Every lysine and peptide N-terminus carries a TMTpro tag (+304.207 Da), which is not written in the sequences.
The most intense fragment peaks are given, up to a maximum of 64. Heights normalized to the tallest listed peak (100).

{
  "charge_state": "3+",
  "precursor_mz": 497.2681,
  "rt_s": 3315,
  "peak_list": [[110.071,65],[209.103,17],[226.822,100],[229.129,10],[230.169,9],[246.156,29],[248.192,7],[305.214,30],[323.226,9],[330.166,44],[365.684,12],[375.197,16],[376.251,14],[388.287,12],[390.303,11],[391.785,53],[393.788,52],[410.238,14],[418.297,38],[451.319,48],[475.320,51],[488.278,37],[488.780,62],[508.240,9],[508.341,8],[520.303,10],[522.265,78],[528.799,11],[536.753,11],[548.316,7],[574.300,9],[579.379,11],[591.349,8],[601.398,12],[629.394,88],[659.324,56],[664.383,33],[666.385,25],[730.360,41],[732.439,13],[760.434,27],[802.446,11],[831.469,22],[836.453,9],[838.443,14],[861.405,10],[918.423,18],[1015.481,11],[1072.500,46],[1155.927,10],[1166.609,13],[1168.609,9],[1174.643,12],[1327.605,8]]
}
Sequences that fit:
1) IGPGMAHFEAR, confident
PTMs: only the fixed ones | Monoisotopic mass: 1488.7832 Da | Precursor error: -0.5 ppm | Protein match: Uncharacterized protein (Bd1958, Q6MLP9) | Location: 101-111 | Taxon: Bdellovibrio bacteriovorus | Residues the ladder does not order: A10-R11
Ion assignments:
mz,ion
110.071,H immonium
209.103,int. AH
229.129,y2-NH3
246.156,y2
305.214,whole tag
330.166,y5^2+
365.684,y6^2+
375.197,y3
390.303,a1
418.297,b1
475.320,b2
508.240,y9^2+
522.265,y4
536.753,y10^2+
601.398,a4
629.394,b4
659.324,y5
730.360,y6
732.439,a5
760.434,b5
831.469,b6
861.405,y7
918.423,y8
1015.481,y9
1072.500,y10

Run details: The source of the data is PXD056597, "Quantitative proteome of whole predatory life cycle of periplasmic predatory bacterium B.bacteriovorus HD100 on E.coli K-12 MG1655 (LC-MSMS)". Taxon: Bdellovibrio bacteriovorus HD100. Recorded for this sample: strain: HD100 and K-12 MG1655; material: cell pellet; genotype: wild type; medium: Ca/HEPES buffer. The protease here was trypsin. Mass spectrometer used: Orbitrap Fusion Lumos.